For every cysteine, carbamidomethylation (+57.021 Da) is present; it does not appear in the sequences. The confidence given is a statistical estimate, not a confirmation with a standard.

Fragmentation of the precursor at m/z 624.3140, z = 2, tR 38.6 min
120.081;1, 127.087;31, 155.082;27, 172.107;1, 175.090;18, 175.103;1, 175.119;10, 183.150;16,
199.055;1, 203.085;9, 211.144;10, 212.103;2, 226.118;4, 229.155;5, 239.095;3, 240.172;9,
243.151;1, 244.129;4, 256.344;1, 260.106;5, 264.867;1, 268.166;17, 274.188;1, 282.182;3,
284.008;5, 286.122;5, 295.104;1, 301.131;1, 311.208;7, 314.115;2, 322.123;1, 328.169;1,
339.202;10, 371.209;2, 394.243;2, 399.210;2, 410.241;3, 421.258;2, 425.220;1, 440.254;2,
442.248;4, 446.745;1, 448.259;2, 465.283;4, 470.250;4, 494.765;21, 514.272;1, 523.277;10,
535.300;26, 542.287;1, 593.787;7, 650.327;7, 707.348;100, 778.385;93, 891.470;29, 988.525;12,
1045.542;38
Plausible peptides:
  AMGPLAGDNFVR | very strong
PTMs: none
Molecular formula: C54H86N16O16S
Theoretical neutral mass: 1246.6128 Da
Mass error: +0.5 ppm
Bond coverage: 10 of 11
Protein match: Oxidative stress-induced growth inhibitor 1 (OSGIN1, Q9UJX0)
Precursor neutral mass: 1246.613 Da
Order not shown by the fragments: A1-M2
Matched peaks:
120.08,Imm-F
127.09,internal GP-CO
155.08,internal GP
175.09,a2
175.12,y1
183.15,internal PL-CO
203.09,b2
211.14,internal PL
260.11,b3
268.17,internal GPL
274.19,y2
282.18,internal PLA
286.12,internal MGP
339.20,internal GPLA
421.26,y3
494.77,y9++
514.27,y10-H2O++
523.28,y10++
535.30,y4
650.33,y5
707.35,y6
778.39,y7
891.47,y8
988.53,y9
1045.54,y10

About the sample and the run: Taxon: Homo sapiens. Fragmentation: HCD.